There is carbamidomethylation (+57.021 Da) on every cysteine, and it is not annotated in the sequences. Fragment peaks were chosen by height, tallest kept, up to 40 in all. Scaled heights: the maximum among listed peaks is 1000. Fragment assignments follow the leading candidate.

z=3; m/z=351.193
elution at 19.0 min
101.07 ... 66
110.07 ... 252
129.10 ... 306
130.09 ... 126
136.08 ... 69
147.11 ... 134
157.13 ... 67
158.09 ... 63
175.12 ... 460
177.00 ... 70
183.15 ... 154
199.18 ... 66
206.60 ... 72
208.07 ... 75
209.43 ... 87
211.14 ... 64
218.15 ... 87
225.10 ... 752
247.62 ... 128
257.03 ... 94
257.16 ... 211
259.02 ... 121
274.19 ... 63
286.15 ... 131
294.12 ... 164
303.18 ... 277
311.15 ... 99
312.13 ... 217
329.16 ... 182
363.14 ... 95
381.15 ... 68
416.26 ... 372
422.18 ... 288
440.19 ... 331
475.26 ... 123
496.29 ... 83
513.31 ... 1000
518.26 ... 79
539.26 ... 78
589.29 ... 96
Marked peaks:
y1 175.12
y2 303.18
y3 416.26
y4 513.31
y4^2 257.16
b2 225.10
b3 312.13
b4 440.19
b5 539.26
y1-NH3 158.09
y2-NH3 286.15
y4-NH3 496.29
b3-H2O 294.12
b4-H2O 422.18
PL-CO internal 183.15
PL internal 211.14
Q immonium 101.07
H immonium 110.07
Best candidate: SHSQVPLQR (secure, 99%)
PTMs: none
Calculated monoisotopic mass: 1050.5570 Da
Intensity explained: 68%
Bonds covered: 7 of 8
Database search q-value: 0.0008
Neutral mass: 1050.557 Da

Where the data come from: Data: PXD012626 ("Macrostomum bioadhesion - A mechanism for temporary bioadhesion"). The material is from Macrostomum lignano. Recorded for this sample: strain: DV1. Digest: trypsin. Fragmentation by HCD; spectra measured on Q Exactive.